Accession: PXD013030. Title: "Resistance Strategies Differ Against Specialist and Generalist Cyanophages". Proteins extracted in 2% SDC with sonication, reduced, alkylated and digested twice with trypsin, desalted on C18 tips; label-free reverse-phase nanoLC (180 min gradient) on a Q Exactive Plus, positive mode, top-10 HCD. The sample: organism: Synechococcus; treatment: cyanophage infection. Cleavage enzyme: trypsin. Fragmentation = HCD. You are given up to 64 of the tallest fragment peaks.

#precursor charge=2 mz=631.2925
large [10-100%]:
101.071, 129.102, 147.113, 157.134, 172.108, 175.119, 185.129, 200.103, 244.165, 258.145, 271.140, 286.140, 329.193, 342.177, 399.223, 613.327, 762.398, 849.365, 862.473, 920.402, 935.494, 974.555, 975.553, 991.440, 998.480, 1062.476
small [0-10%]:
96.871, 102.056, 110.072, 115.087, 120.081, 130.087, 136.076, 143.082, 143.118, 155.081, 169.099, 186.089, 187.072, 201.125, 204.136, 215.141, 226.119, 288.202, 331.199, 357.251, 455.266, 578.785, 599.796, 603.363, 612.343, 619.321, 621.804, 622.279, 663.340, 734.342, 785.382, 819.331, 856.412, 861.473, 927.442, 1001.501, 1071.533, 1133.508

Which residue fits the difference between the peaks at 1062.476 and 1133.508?
The observed gap, 71.032, agrees with the residue mass of alanine (A), 71.037.

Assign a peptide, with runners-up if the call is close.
{"[Carbamidomethyl]-AAAAADDM[Oxidation]DLPK": "very likely"}

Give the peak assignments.
a2 = 172.11 | y1-H2O = 129.10 | b2 = 200.10 | a1 = 101.07 | y10 = 1062.48 | b3 = 271.14 | y8 = 920.40 | y2 = 244.17 | y9 = 991.44 | y10-CH4SO = 998.48 | y7 = 849.37 | y1 = 147.11 | b4 = 342.18 | p-H2O²⁺ = 622.28 | y11 = 1133.51 | y6 = 734.34 | y1-NH3 = 130.09 | y9-CH4SO = 927.44 | y3 = 357.25 | internal AA-CO = 115.09 | internal AD = 187.07 | internal AA = 143.08